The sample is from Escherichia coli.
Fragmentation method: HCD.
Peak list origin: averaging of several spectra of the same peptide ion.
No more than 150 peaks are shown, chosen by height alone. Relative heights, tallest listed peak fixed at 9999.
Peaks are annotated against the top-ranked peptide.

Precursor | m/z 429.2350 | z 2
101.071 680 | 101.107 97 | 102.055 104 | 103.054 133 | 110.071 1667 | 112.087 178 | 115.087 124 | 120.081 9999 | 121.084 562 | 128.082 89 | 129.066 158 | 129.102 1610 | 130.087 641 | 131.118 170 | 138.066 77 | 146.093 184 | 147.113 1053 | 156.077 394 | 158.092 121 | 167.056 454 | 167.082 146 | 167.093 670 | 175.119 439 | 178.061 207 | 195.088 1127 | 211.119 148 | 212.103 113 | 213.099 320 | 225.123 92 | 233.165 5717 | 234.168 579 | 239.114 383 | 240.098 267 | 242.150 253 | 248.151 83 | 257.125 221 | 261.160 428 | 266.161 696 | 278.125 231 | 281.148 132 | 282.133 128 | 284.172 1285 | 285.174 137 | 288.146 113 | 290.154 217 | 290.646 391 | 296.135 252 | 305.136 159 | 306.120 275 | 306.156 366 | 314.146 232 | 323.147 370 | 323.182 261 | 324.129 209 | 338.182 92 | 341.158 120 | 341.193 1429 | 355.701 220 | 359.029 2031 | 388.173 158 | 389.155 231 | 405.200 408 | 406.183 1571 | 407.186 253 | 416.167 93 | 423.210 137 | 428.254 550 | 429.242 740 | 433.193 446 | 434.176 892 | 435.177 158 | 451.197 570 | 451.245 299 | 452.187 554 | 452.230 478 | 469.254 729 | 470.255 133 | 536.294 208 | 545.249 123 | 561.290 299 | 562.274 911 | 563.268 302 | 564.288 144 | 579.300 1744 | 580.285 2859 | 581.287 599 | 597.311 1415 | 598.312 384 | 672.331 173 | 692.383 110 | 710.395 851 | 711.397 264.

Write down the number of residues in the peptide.
A total of 7 residues.

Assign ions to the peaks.
147.113 y1 +K | 284.172 y2 +H | 341.193 y3 +G | 469.254 y4 +Q | 597.311 y5 +Q | 710.395 y6 +I | 355.701 y6²⁺ | 261.160 b2 +FI | 129.102 y1-H2O | 130.087 y1-NH3 | 266.161 y2-H2O | 323.182 y3-H2O | 451.245 y4-H2O | 452.230 y4-NH3 | 580.285 y5-NH3 | 290.646 y5-NH3²⁺ | 233.165 a2 | 429.242 parent²⁺ | 167.093 internal GH-CO | 195.088 internal GH | 242.150 internal IQ | 257.125 internal QQ | 314.146 internal QQG | 323.147 internal QGH | 101.071 Imm-Q | 101.107 Imm-K | 110.071 Imm-H | 120.081 Imm-F | 121.084 Imm-F M+1 | 234.168 a2 M+1 | 285.174 y2 M+1 | 470.255 y4 M+1 | 581.287 y5-NH3 M+1 | 598.312 y5 M+1 | 711.397 y6 M+1

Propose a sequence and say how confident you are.
FIQQGHK (confidence 99%)

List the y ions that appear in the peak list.
y1, y2, y3, y4, y5 and y6.

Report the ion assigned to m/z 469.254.
The peak at m/z 469.254 belongs to y4, i.e. the last 4 residues (QGHK), charge 1+.